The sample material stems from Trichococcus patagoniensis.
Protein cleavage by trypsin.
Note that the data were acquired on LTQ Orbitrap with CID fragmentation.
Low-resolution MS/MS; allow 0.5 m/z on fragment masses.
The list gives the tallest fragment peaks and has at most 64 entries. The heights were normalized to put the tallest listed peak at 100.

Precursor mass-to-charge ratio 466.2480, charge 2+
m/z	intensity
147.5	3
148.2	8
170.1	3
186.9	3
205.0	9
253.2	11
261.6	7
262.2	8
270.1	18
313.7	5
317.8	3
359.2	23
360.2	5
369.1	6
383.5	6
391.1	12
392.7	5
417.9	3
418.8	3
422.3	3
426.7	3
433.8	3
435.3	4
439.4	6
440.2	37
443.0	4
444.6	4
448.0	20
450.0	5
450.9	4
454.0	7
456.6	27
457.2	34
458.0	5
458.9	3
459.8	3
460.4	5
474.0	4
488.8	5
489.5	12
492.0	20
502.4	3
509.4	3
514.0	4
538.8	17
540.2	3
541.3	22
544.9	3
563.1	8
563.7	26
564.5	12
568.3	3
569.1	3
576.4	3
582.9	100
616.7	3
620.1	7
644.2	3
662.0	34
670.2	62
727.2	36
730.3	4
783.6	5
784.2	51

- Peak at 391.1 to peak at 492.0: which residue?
  The residue matching the gap of 100.9 is threonine (T), residue mass 101.0.

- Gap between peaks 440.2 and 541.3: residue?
  For a gap of 101.1, the match is threonine (T), with residue mass 101.0.

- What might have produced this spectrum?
  IRVATEGGE (almost certain)

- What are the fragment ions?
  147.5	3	unknown
148.2	8	y(1)
170.1	3	unknown
186.9	3	y(2)-H2O
205.0	9	y(2)
253.2	11	b(2)-NH3
261.6	7	unknown
262.2	8	unknown
270.1	18	b(2)
313.7	5	unknown
317.8	3	unknown
359.2	23	unknown
360.2	5	unknown
369.1	6	b(3)
383.5	6	unknown
391.1	12	y(4)
392.7	5	unknown
417.9	3	unknown
418.8	3	unknown
422.3	3	unknown
426.7	3	unknown
433.8	3	unknown
435.3	4	unknown
439.4	6	unknown
440.2	37	b(4)
443.0	4	unknown
444.6	4	unknown
448.0	20	unknown
450.0	5	unknown
450.9	4	unknown
454.0	7	unknown
456.6	27	unknown
457.2	34	prec-H2O²⁺
458.0	5	unknown
458.9	3	unknown
459.8	3	unknown
460.4	5	unknown
474.0	4	y(5)-H2O
488.8	5	unknown
489.5	12	unknown
492.0	20	y(5)
502.4	3	unknown
509.4	3	unknown
514.0	4	unknown
538.8	17	unknown
540.2	3	unknown
541.3	22	b(5)
544.9	3	unknown
563.1	8	y(6)
563.7	26	unknown
564.5	12	unknown
568.3	3	unknown
569.1	3	unknown
576.4	3	unknown
582.9	100	unknown
616.7	3	unknown
620.1	7	unknown
644.2	3	y(7)-H2O
662.0	34	y(7)
670.2	62	b(6)
727.2	36	b(7)
730.3	4	unknown
783.6	5	unknown
784.2	51	b(8)